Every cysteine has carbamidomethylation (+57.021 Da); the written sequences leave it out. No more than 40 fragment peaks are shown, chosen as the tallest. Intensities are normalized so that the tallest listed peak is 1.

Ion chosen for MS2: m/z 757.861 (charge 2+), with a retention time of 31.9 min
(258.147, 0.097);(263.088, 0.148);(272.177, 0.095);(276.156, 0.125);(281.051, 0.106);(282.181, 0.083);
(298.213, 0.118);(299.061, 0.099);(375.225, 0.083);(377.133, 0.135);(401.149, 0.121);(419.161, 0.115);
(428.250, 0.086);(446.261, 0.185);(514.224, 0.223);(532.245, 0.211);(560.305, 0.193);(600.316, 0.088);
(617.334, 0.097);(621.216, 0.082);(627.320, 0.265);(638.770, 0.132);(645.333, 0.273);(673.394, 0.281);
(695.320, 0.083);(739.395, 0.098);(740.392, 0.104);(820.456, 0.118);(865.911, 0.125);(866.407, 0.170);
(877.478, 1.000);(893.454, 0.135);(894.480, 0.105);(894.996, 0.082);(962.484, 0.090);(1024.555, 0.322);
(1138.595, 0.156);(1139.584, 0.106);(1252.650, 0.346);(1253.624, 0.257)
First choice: MMNNFGFLNAVEK 99%
PTMs: none | Elemental formula: C67H103N17O19S2 | Monoisotopic mass: 1513.7058 Da | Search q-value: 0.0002 | Precursor neutral mass: 1513.707 Da | Order not shown by the fragments: E12-K13
Annotated peaks:
- y2, 276.156
- y3, 375.225
- y4, 446.261
- y5, 560.305
- y6, 673.394
- y7, 820.456
- y8, 877.478
- y9, 1024.555
- y10, 1138.595
- y11, 1252.650
- b2, 263.088
- b3, 377.133
- y2-H2O, 258.147
- y4-H2O, 428.250
- b5-NH3, 621.216

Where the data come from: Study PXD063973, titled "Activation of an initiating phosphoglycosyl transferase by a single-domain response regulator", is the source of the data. Organism: Myxococcus xanthus DK 1622. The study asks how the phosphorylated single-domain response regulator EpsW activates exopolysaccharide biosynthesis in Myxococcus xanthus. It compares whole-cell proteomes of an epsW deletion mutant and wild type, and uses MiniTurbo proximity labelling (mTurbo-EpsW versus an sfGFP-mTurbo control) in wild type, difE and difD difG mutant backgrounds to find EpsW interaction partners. Experimental condition: strain: DK1622 background; material: cells. The protease used was trypsin. Fragmentation: HCD; instrument: Orbitrap Exploris 480.